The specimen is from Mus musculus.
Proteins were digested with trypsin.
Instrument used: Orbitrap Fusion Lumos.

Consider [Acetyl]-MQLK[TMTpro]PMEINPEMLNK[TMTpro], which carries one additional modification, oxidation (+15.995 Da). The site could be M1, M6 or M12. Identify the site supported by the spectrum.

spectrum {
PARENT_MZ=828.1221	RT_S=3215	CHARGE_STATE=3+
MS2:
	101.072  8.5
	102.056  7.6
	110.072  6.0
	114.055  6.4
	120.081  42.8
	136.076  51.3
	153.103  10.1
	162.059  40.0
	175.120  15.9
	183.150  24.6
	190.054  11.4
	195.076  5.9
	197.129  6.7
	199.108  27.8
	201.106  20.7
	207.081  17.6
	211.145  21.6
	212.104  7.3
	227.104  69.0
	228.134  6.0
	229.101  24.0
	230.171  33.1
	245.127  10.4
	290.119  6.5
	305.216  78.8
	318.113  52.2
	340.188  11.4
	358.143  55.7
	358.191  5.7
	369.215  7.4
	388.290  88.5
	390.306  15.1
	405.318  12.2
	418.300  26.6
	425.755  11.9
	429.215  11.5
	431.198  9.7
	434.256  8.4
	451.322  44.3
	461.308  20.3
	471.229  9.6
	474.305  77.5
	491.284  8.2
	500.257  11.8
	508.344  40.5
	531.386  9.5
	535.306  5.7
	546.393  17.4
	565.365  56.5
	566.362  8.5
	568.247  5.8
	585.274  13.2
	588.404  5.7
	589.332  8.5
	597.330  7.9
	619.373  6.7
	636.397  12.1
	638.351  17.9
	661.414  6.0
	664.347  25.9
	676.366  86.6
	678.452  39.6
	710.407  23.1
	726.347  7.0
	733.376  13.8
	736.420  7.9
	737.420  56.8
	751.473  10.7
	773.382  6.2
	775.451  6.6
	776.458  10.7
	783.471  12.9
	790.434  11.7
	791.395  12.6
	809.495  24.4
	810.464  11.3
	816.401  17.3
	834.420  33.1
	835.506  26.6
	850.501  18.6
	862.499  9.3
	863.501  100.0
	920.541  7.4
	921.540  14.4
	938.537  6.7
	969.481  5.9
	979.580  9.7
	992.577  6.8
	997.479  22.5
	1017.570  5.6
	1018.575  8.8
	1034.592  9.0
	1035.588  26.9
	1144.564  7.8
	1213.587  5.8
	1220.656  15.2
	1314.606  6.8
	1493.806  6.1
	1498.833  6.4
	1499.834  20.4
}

The modification sits at M1, so the peptide is [Acetyl]-M[Oxidation]QLK[TMTpro]PMEINPEMLNK[TMTpro]. The evidence from b1 at 190.054, b2 at 318.113 and b4 at 863.501 fits M1 and not M6. Looking at b2 at 318.113, b4 at 863.501 and y6 at 1035.588, the match is with M1, not with M12.

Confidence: almost certain, 99%
Fragment matches:
  101.07 imm Q
  102.06 imm E
  162.06 a1
  190.05 b1
  290.12 a2
  305.22 cleaved tag
  318.11 b2
  358.14 int(PME)
  431.20 b3
  451.32 y1
  471.23 int(PMEI)
  565.37 y2
  585.27 int(PMEIN)
  678.45 y3
  809.50 y4
  835.51 a4
  863.50 b4
  938.54 y5
  1017.57 y6-H2O
  1035.59 y6